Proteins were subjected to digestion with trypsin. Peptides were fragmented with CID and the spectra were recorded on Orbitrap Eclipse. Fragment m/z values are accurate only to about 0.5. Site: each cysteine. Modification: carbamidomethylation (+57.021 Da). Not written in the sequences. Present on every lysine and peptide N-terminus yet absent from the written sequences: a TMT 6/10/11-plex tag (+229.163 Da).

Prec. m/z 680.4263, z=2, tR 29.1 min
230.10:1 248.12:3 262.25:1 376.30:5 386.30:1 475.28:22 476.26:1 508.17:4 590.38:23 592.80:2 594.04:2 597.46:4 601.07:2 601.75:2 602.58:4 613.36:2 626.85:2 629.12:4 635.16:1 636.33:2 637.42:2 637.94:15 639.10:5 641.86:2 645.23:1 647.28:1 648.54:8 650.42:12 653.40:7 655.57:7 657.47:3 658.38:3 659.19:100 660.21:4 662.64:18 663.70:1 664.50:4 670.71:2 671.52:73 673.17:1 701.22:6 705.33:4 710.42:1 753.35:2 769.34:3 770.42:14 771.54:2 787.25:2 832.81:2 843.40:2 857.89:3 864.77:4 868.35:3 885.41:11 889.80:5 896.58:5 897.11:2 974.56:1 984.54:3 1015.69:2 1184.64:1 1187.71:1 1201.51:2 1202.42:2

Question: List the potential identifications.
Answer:
#1 RIRDDVK (99%)

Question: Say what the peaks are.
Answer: 671.52 (precursor-H2O(2+)), 590.38 (y3), 475.28 (y2), 770.42 (b4), 885.41 (b5), 376.30 (y1), 705.33 (y4), 984.54 (b6), 868.35 (b5-NH3), 753.35 (b4-NH3), 771.54 (b4+i), 476.26 (y2+i)

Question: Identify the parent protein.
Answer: Ubiquitin carboxyl-terminal hydrolase 9X (Usp9x, P70398), residues 1409 to 1415.

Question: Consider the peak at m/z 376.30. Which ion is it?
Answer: m/z 376.30 is y1: the last residue (K), charge 1+.

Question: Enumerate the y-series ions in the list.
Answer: y1, y2, y3 and y4.

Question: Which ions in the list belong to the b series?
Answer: b4, b5 and b6.